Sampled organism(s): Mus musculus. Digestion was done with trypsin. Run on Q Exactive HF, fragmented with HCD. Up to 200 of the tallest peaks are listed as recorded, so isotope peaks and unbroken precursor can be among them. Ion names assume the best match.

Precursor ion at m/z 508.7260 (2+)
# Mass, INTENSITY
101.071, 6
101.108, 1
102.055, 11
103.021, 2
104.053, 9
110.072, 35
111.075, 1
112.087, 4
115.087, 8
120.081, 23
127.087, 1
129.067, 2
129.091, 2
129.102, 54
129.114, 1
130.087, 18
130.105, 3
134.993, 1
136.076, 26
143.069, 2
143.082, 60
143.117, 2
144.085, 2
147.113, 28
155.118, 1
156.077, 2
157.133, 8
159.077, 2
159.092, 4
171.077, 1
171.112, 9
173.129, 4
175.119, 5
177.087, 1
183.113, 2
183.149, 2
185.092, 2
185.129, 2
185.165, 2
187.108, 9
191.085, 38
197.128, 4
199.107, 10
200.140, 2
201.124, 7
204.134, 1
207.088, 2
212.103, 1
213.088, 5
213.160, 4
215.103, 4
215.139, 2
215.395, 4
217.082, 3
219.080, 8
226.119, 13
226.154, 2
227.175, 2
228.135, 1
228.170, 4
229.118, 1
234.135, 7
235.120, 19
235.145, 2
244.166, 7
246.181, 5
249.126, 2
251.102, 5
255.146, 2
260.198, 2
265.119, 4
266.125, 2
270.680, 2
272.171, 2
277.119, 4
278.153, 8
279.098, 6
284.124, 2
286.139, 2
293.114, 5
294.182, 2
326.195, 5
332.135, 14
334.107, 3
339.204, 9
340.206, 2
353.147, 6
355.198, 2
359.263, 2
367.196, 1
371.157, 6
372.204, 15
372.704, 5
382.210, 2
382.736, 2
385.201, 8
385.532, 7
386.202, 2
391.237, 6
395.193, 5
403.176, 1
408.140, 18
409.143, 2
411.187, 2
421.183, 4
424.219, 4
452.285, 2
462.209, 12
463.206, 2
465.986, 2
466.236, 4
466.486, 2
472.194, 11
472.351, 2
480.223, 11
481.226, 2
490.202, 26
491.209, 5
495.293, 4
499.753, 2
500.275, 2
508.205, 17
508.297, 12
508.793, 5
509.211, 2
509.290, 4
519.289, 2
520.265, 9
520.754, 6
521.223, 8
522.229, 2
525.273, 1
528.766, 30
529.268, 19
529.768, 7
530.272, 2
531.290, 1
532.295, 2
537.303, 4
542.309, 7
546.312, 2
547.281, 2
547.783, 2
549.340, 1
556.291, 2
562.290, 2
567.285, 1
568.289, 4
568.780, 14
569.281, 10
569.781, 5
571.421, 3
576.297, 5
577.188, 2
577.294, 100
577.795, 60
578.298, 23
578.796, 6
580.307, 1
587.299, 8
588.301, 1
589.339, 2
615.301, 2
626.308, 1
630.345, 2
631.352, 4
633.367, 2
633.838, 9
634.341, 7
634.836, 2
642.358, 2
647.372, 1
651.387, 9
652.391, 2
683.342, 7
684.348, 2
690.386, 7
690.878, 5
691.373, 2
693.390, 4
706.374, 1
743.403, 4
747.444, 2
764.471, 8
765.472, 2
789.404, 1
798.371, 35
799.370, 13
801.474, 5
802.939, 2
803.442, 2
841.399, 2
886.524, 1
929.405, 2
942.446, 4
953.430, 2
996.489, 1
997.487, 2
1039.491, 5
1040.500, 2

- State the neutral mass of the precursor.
  M = (m/z − 1.00728) × 2 = 1015.437 Da.

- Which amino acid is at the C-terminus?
  It is lysine (K).

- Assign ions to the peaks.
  {"147.113": "y1", "278.153": "y2", "391.237": "y3", "683.342": "y5", "798.371": "y6", "929.405": "y7", "219.080": "b2", "334.107": "b3", "129.102": "y1-H2O", "130.087": "y1-NH3", "191.085": "a2", "101.108": "Imm-K", "102.055": "Imm-E", "104.053": "Imm-M", "136.076": "Imm-Y", "130.105": "y1-H2O+i", "684.348": "y5+i", "799.370": "y6+i"}

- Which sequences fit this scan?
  {"SMDYELMK": "almost certain"}
Likely also present: VKPTPQLLPPTDRPMSPR [z=4] - y1 175.119, b2 228.170, y2 272.171, y5 587.299, b6 651.387, y6 743.403, b7 764.471